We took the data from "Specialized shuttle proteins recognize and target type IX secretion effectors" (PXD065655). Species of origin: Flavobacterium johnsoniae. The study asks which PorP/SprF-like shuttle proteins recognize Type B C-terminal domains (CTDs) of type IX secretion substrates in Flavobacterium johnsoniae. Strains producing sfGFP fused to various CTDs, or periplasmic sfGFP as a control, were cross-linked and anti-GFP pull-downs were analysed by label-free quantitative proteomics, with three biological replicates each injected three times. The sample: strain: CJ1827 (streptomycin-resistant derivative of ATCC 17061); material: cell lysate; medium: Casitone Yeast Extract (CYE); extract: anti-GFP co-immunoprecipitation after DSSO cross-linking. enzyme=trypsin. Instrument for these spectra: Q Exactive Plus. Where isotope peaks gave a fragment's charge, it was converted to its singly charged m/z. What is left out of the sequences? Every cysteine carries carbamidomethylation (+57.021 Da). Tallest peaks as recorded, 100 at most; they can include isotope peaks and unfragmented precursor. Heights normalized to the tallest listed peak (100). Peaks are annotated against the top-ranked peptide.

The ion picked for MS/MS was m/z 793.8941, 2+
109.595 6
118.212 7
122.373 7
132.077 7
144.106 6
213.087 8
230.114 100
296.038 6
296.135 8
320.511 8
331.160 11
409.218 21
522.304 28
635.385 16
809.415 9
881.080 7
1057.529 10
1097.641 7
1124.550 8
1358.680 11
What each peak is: 230.114: y2; 522.304: b5; 409.218: b4; 635.385: b6; 331.160: y3; 296.135: b3; 213.087: y2-17
Sequences that fit:
  ASHILIGYEGSQTPN [90%]
PTMs: none; Chemical formula: C69H107N19O24; Calculated mass: 1585.7736 Da; Matched intensity: 66%